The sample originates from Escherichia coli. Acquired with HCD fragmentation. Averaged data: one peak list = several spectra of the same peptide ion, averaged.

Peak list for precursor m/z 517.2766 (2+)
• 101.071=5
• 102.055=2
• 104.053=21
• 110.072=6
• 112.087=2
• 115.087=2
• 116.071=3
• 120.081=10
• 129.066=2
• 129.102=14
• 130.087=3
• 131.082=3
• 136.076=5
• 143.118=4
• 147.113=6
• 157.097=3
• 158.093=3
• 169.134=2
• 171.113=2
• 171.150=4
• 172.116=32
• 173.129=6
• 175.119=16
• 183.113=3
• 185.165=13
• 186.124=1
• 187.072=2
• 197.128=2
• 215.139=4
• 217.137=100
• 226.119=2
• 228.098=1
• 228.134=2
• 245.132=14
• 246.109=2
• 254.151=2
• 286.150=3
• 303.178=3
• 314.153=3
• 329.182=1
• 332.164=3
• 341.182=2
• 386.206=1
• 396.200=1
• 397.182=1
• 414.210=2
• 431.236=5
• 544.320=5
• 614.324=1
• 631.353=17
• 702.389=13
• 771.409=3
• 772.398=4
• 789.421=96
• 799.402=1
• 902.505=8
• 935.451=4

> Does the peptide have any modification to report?
No, none.

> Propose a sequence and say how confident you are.
  MISASLQQR [0.99]

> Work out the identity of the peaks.
101.071 → Imm-Q
104.053 → Imm-M
112.087 → Imm-R-NH3
158.093 → y1-NH3
175.119 → y1
217.137 → a2
228.098 → internal SAS-H2O
245.132 → b2
246.109 → internal SAS
286.150 → y2-NH3
303.178 → y2
314.153 → b3-H2O
329.182 → internal SLQ
332.164 → b3
386.206 → y7-H2O++
414.210 → y3-NH3
431.236 → y3
544.320 → y4
614.324 → y5-NH3
631.353 → y5
702.389 → y6
771.409 → y7-H2O
772.398 → y7-NH3
789.421 → y7
902.505 → y8

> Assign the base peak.
It is a2 at m/z 217.137: the first 2 residues (MI), charge 1+, minus CO.

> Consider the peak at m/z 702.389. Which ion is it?
The m/z 702.389 peak is y6, meaning the last 6 residues (ASLQQR), charge 1+.

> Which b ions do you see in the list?
b2 and b3.

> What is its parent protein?
Citrate lyase subunit beta (citE, P0A9I1), residues 1 to 9.